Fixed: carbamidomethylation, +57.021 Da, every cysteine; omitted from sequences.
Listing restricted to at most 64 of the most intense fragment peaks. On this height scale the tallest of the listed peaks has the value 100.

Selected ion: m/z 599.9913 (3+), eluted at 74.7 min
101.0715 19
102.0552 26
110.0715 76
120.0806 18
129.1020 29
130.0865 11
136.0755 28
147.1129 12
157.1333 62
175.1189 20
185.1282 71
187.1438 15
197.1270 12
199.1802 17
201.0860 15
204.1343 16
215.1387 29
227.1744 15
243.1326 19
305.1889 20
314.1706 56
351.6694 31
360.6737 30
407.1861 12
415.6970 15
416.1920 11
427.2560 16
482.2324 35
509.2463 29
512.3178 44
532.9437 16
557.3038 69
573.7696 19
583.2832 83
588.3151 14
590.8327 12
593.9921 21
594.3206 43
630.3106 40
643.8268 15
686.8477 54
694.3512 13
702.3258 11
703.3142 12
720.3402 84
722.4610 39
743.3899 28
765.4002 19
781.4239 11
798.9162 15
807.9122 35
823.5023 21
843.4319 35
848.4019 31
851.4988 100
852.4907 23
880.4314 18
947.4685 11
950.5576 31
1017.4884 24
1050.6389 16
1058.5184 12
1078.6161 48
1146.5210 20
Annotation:
Q immonium 101.0715
E immonium 102.0552
H immonium 110.0715
Y immonium 136.0755
y1 175.1189
internal LE-CO 215.1387
internal LE 243.1326
b5++ 305.1889
y6-H2O++ 351.6694
y6++ 360.6737
y7-H2O++ 415.6970
y7-NH3++ 416.1920
y4 482.2324
b4 512.3178
y5 583.2832
parent-H2O+++ 593.9921
parent-NH3+++ 594.3206
y11++ 643.8268
y6-H2O 702.3258
y6-NH3 703.3142
y6 720.3402
b6 722.4610
a7 823.5023
y7 848.4019
b7 851.4988
y8 947.4685
b8 950.5576
b9 1078.6161
Match: LRLEPLEVQHTGSYR
Probability correct: 0.99
PTMs: none
Chemical formula: C79H128N24O24
Precursor mass error: -0.7 ppm
Intensity explained: 52%
Cleavages seen: 9 of 14
Taxon: Mus musculus
Order not fixed by the main ion series: L1-E4, G12-Y14
Probably mixed in: LAELLLEHDAHPNAAGK/3 at m/z 600.32, with y1 147.1129, b2 185.1282, y2 204.1343, b3 314.1706, b4 427.2560, y6 557.3038, y8 765.4002, y9 880.4314, y10 1017.4884, y11 1146.5210

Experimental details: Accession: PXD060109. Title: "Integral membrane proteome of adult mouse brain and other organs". Source species: Mus musculus. Recorded for this sample: genotype: wild type; material: spleen; extract: integral membrane fraction (carbonate-extracted); time: adult. Cleaved with trypsin.